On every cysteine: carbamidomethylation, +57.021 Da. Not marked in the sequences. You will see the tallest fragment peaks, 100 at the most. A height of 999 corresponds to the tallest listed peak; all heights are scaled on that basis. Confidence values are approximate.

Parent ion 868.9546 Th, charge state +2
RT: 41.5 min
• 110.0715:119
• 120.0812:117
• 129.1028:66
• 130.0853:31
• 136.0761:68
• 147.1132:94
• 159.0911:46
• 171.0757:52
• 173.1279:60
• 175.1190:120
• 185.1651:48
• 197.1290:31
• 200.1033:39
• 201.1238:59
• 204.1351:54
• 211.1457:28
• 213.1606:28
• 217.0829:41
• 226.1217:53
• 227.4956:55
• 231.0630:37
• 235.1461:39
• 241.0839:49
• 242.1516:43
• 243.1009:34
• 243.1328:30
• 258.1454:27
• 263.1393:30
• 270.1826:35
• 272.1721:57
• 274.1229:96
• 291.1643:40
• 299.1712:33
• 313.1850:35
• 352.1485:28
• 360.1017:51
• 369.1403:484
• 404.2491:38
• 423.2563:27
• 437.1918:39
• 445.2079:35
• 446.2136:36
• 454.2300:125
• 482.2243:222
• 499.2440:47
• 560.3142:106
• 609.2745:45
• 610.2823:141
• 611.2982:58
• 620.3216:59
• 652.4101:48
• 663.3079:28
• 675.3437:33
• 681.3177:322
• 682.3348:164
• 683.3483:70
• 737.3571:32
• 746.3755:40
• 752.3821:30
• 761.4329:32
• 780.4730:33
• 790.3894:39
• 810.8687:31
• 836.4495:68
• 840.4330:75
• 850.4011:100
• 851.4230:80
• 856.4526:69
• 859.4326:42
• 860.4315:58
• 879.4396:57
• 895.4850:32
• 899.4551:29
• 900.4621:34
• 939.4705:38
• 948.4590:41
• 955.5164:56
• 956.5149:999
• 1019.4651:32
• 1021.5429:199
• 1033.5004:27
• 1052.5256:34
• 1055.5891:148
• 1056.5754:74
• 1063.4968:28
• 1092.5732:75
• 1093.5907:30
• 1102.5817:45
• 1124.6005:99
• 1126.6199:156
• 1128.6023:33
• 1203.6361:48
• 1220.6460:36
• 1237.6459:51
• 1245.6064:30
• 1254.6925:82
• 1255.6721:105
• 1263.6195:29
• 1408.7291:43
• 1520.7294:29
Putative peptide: TVQSTQAPYPTQLFR (highly likely)
Molecular formula: C78H121N21O24
Error: +3.1 ppm
Share of listed intensity explained: 12%
Precursor neutral mass: 1735.895 Da
Order not shown by the fragments: T1-V2, S4-T5, P8-Y9, P10-F14
Explained peaks: 175.1190 y1, 761.4329 y6, 1021.5429 y8, 1092.5732 y9, 1220.6460 y10, 1408.7291 y12, 201.1238 b2, 173.1279 a2, 860.4315 parent-NH3 2+, 120.0812 imm(F), 136.0761 imm(Y)

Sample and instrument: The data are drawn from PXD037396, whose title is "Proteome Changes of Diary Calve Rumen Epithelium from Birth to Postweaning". Taxonomy: Bos taurus. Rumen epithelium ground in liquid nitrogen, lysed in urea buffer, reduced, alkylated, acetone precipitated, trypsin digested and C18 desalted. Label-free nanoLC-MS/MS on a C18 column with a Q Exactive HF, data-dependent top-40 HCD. Sample details: strain: Holstein; material: rumen epithelium. Peptides were generated by digestion with trypsin. Setup: Q Exactive HF, HCD.